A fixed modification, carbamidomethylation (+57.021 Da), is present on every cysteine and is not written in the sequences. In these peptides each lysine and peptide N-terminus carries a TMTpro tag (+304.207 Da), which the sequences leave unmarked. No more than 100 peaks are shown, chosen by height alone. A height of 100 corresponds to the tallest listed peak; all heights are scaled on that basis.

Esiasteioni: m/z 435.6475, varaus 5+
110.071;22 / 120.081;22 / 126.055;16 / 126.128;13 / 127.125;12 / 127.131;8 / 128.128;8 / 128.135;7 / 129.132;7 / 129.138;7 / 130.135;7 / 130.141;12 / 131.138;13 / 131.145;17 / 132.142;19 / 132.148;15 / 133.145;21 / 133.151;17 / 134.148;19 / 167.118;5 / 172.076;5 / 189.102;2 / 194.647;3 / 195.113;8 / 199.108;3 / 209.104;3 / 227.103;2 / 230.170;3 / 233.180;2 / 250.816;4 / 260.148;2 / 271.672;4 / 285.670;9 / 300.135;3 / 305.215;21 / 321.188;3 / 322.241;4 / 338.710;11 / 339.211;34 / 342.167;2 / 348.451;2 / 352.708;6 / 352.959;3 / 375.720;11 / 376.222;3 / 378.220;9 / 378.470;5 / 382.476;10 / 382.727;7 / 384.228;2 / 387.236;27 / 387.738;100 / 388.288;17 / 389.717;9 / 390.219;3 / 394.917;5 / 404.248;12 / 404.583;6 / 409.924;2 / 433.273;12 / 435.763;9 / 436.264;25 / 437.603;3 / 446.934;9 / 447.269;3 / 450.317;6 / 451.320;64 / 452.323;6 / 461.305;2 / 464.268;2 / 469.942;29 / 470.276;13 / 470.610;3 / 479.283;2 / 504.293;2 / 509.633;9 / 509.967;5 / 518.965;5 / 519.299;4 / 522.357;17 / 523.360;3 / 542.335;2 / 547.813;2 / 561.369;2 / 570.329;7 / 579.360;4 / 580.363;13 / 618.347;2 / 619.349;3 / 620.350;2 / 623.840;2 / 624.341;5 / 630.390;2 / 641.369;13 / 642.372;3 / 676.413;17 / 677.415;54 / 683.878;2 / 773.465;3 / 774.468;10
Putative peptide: QHAHKQS[Phospho]FAK
Match confidence: 0.99
Theoretical neutral mass: 2173.1979 Da; Intensity explained: 45%; Backbone bonds with an ion: 8 of 9; Protein: Twinfilin-1 (TWF1, Q12792); Position in protein: 316-325; Organism: Homo sapiens; Order not shown by the fragments: S7-F8
Ion assignments:
110.071 → Imm-H
120.081 → Imm-F
126.128 → reporter
127.125 → reporter
127.131 → reporter
128.128 → reporter
128.135 → reporter
129.132 → reporter
129.138 → reporter
130.135 → reporter
130.141 → reporter
131.138 → reporter
131.145 → reporter
132.142 → reporter
132.148 → reporter
133.145 → reporter
133.151 → reporter
134.148 → reporter
260.148 → b4+++
285.670 → b2++
305.215 → whole tag
321.188 → b3++
389.717 → b4++
390.219 → b4++ iso1
404.248 → b5+++
404.583 → b5+++ iso1
433.273 → b1
446.934 → b6+++
447.269 → b6+++ iso1
451.320 → y1
452.323 → y1 iso1
522.357 → y2
523.360 → y2 iso1
542.335 → a2
570.329 → b2
624.341 → b3-NH3
641.369 → b3
642.372 → b3 iso1

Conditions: The analysed material came from Homo sapiens. Digested with trypsin. Mass spectrometer Orbitrap Exploris 480, fragmentation HCD.